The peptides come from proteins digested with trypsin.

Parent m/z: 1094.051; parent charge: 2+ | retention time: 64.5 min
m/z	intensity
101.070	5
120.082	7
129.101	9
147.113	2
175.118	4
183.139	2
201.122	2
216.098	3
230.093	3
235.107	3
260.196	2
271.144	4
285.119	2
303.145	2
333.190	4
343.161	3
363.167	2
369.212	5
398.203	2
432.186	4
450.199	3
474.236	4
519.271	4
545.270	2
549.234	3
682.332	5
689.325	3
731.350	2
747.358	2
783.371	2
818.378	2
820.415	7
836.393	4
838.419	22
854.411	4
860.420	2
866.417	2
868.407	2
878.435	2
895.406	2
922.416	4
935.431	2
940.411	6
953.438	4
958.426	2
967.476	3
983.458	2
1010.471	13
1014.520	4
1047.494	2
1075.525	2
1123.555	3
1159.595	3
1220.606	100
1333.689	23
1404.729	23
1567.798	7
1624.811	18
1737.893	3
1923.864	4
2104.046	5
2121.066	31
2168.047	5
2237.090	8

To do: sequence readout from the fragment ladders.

Precursor m/z = 1094.051, charge = 2+, neutral mass = 2186.087 Da.

y series (read from the C-terminus; start 19.018, water plus a proton):
y1 175.118: +156.100 = R
y3 333.190: +158.072 = perhaps A + S, or G + T (order unknown)
y4 519.271: +186.081 = W
y5 682.332: +163.061 = Y
y ion 838.419: +156.087 = perhaps R, or G + V (order unknown)
y ion 953.438: +115.019 = D
y ion 1010.471: +57.033 = G
y ion 1123.555: +113.084 = L/I
y ion 1220.606: +97.051 = P
y ion 1333.689: +113.083 = L/I
y ion 1404.729: +71.040 = A
y ion 1567.798: +163.069 = Y
y ion 1624.811: +57.013 = G
y ion 1737.893: +113.082 = L/I
Subtracting the last y ion from MH+: 449.20 = a stretch of undetermined residues

b ladder as read from the N-terminus, with a proton (1.007) as the base:
b2 235.107: +234.100 = perhaps A + Y, or F + S, or H + P (order unknown)
b3 363.167: +128.060 = Q
b4 450.199: +87.032 = S
b ion 783.371: +333.172 = a stretch of undetermined residues
b ion 854.411: +71.040 = A
b ion 967.476: +113.065 = L/I

Sequence with mass gaps: [234.100]QSLGYALPLGD[156.087]YW[158.072]R. Leu and Ile weigh the same, so both are written L.

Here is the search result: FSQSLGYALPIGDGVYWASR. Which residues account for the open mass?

FS accounts for the 234.100 gap (calc. 234.100).
GV accounts for the 156.087 gap (calc. 156.090).
AS accounts for the 158.072 gap (calc. 158.069).
The whole peptide comes to 2186.080 Da, against 2186.087 measured.

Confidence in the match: secure, 99%
Annotation: 101.070 = imm Q, 120.082 = imm F, 175.118 = y(1), 201.122 = SL internal, 216.098 = SQ internal, 235.107 = b(2), 333.190 = y(3), 343.161 = IGDG internal, 363.167 = b(3), 432.186 = b(4)-H2O, 450.199 = b(4), 519.271 = y(4), 545.270 = b(5)-H2O, 682.332 = y(5), 783.371 = b(7), 820.415 = y(7)-H2O, 836.393 = b(8)-H2O, 838.419 = y(7), 854.411 = b(8), 935.431 = y(8)-H2O, 953.438 = y(8), 967.476 = b(9), 1010.471 = y(9), 1123.555 = y(10), 1159.595 = b(11)-H2O, 1220.606 = y(11), 1333.689 = y(12), 1404.729 = y(13), 1567.798 = y(14), 1624.811 = y(15), 1737.893 = y(16)